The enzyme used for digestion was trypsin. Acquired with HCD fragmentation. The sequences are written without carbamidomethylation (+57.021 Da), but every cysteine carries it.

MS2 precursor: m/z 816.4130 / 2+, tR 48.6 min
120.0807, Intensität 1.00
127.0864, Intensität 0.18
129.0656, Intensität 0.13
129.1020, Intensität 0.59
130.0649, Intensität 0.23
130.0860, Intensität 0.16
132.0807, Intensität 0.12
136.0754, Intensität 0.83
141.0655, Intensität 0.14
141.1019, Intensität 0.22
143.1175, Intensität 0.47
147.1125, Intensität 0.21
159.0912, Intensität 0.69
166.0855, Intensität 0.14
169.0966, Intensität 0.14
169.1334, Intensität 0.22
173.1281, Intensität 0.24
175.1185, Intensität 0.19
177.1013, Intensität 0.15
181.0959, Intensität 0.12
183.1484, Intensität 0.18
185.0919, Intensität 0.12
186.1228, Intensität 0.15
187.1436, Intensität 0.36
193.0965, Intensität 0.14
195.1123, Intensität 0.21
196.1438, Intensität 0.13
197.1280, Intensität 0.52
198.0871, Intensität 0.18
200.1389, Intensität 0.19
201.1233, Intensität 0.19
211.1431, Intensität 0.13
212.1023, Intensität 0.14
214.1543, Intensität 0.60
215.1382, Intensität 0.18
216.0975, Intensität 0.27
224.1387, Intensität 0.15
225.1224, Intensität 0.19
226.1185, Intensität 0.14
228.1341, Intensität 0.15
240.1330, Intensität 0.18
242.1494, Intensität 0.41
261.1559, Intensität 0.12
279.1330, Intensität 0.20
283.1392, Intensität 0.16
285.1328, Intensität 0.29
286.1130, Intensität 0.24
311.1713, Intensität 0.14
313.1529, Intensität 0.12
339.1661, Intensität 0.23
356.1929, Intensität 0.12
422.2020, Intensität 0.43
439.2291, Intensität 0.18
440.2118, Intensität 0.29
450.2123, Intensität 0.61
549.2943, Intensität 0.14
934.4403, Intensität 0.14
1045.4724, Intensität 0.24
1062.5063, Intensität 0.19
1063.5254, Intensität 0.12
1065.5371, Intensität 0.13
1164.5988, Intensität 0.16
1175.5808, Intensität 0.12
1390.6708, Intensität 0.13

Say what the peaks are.
immonium F	120.08
y1	166.09
a2	214.15
b2-H2O	224.14
b2-NH3	225.12
b2	242.15
y2	313.15
b3-NH3	339.17
b3	356.19
b4-H2O	439.23
b4-NH3	440.21
y3	450.21
y8	934.44
y9-NH3	1045.47
y9	1062.51
b10-H2O	1065.54
b11-H2O	1164.60
y10	1175.58
y12	1390.67

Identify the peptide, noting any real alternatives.
QLNTIQNAEAVHFF 0.99